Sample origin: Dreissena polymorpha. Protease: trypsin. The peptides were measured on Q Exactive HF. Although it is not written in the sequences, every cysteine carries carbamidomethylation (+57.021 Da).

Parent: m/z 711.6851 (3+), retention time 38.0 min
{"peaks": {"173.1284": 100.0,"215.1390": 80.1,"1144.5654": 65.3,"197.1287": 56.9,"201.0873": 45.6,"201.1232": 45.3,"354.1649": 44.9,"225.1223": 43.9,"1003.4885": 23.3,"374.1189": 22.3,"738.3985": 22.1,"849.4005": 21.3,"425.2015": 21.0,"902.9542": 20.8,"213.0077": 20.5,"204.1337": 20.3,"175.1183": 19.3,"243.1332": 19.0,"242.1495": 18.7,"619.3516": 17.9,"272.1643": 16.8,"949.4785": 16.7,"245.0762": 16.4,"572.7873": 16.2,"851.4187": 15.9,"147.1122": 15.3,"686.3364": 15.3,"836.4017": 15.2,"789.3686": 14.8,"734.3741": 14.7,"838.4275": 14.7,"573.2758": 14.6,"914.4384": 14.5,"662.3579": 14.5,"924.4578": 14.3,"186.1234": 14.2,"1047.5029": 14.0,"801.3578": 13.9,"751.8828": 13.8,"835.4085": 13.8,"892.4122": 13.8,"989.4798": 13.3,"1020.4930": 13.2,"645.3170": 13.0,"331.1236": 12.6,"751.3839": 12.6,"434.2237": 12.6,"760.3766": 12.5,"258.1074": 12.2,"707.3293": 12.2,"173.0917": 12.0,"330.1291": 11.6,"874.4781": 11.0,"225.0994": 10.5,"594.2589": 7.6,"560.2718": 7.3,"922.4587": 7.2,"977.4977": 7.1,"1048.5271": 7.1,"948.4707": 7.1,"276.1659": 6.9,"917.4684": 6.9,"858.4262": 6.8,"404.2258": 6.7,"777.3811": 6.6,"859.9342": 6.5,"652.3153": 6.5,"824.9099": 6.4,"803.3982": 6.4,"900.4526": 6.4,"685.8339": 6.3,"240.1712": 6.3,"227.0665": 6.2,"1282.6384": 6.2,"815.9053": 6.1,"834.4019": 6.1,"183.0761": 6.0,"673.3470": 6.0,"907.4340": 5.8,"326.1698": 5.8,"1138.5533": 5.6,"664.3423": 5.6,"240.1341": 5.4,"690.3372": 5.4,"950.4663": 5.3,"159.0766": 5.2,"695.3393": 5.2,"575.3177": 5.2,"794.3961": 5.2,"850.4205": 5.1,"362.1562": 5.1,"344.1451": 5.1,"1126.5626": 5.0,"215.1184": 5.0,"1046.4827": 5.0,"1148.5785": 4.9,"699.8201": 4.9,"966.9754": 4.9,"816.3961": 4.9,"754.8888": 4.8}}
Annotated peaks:
ion	m/z
y1	147.1122
y2	204.1337
y4	434.2237
y5	594.2589
y6	707.3293
y8	849.4005
y9	950.4663
y10	1047.5029
y11	1144.5654
y11 2+	572.7873
y18 2+	966.9754
b2	201.1232
b3	272.1643
b9	989.4798
b16 2+	850.4205
y2-H2O	186.1234
y7-H2O	760.3766
y11-H2O	1126.5626
y15-NH3 2+	794.3961
y16-NH3 2+	858.4262
y17-H2O 2+	922.4587
b8-H2O	834.4019
b8-NH3	835.4085
b17-NH3 2+	892.4122
a2	173.1284
int. SHH-H2O	344.1451
int. SHH	362.1562
Interpretation: SLAEQVSHHPPTAALCTEGK (confidence 0.99)
Modified residues: only the fixed ones
Theoretical neutral mass: 2132.0321 Da
Error: +0.7 ppm
Intensity explained: 32%
Cleavages seen: 11 of 19
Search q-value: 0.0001
Source protein: Oxysterol-binding protein (DPMN_100244, A0A9D4LFJ3)
Position in protein: 469-488
Taxon: Dreissena polymorpha
Neutral mass: 2132.033 Da
Order not shown by the fragments: S1-L2, E4-H9, T17-E18